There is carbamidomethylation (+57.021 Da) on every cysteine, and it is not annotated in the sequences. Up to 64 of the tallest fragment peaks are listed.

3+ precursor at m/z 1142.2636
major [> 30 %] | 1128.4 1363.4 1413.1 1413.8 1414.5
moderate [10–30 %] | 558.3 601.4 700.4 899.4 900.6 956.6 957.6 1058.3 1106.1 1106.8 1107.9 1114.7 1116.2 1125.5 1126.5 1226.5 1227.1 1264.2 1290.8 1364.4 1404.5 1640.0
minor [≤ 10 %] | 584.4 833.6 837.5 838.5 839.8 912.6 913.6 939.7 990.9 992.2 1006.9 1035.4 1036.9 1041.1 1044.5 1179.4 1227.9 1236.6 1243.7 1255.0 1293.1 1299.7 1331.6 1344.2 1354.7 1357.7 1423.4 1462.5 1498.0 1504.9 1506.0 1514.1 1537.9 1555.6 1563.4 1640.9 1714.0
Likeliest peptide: ASLDRPFTNLESAFYSIVGLSSLGAQVPDAK[+43.0058]K - very low
Measured neutral mass: 3423.769 Da
Peak annotations: b10++ (558.3) | y5 (601.4) | y6 (700.4) | y8 (899.4) | y9 (956.6) | y9 iso1 (957.6) | y12 (1243.7) | b12 (1331.6) | b26++ (1363.4) | b27++ (1413.1) | y14 (1413.8) | b31++ (1640.0)

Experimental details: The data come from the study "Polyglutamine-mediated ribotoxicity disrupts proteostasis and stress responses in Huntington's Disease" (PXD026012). The study covers Homo sapiens and Mus musculus. The sample: method: CID, ion trap MS/MS peak list (MaxQuant). Cleaved with trypsin. The fragment scans are low resolution (about ±0.5 m/z).